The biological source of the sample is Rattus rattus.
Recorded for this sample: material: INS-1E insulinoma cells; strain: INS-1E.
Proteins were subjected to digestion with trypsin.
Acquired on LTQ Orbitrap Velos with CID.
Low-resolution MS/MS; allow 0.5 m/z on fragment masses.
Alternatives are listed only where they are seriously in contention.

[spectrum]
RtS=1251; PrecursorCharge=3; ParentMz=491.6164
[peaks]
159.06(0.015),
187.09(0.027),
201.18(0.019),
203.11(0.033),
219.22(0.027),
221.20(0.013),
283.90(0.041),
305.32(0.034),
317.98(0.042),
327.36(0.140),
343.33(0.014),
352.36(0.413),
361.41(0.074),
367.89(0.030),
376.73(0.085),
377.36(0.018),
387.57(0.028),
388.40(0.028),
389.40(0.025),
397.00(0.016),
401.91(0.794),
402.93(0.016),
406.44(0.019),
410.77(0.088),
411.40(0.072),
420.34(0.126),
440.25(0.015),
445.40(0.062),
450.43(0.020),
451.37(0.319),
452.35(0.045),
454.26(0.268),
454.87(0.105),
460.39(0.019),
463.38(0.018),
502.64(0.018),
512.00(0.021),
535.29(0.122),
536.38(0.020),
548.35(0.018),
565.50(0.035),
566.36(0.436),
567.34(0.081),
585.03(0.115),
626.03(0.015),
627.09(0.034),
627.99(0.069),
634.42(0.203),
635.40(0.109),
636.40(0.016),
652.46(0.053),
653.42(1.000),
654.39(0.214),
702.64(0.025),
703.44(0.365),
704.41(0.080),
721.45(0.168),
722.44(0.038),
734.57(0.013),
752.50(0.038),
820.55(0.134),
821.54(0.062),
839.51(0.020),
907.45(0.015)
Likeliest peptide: (+304.21)-TEVSVSDK(+304.21)
Probability correct: 99%
Modified residues: an iTRAQ 8-plex tag on the N-terminus and an iTRAQ 8-plex tag on K8; Theoretical neutral mass: 1471.8343 Da; Mass error: -4.7 ppm; Matched intensity: 81%; Bond coverage: 6 of 7; Source protein: N-acylneuraminate cytidylyltransferase (Cmas, P69060); Observed mass: 1471.827 Da; Order not shown by the fragments: T1-E2
Peak identities:
653.42 → y3
401.91 → b5-H2O 2+
566.36 → y2
352.36 → b4-H2O 2+
703.44 → b4-H2O
451.37 → y1
454.26 → b6 2+
654.39 → y3 iso1
634.42 → b3
721.45 → b4
327.36 → y3 2+
820.55 → b5
420.34 → y5 2+
535.29 → b2
410.77 → b5 2+
376.73 → y4 2+
567.34 → y2 iso1
704.41 → b4-H2O iso1
361.41 → b4 2+
445.40 → b6-H2O 2+
452.35 → y1 iso1
283.90 → y2 2+
752.50 → y4
722.44 → b4 iso1
512.00 → b7 2+
536.38 → b2 iso1
839.51 → y5